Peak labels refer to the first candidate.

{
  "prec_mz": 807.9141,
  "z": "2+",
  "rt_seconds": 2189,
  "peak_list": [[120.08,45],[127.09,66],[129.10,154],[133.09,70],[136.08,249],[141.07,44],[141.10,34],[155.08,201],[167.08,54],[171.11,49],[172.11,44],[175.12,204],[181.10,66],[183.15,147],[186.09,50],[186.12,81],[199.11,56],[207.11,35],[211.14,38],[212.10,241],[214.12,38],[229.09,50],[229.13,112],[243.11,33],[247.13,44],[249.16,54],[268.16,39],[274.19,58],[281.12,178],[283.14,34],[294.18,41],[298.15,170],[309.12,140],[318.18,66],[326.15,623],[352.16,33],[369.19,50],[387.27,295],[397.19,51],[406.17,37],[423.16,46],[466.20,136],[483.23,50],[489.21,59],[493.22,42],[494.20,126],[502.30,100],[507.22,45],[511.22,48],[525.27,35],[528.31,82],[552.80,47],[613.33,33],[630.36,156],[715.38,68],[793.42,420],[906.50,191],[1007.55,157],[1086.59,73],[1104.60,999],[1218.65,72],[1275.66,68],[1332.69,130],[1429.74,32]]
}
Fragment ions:
m/z 175.12: y1 +R
m/z 274.19: y2 +V
m/z 1104.60: y9
m/z 552.80: y9(2+)
m/z 1218.65: y10 +N
m/z 243.11: b3 +NGA
m/z 397.19: b5 +GP
m/z 511.22: b6 +N
m/z 1086.59: y9-H2O
m/z 493.22: b6-H2O
m/z 494.20: b6-NH3
m/z 483.23: a6
m/z 186.09: internal GAG
m/z 283.14: internal GAGP
m/z 120.08: imm. F
Shortlist:
- NGAGPNILVDNEFVR | low, 60%
- NAGGPNILVDNEFVR | very low, 25%
The order of two neighbouring residues is in doubt.

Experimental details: The sample was digested using trypsin. Instrument = Q Exactive; fragmentation = HCD.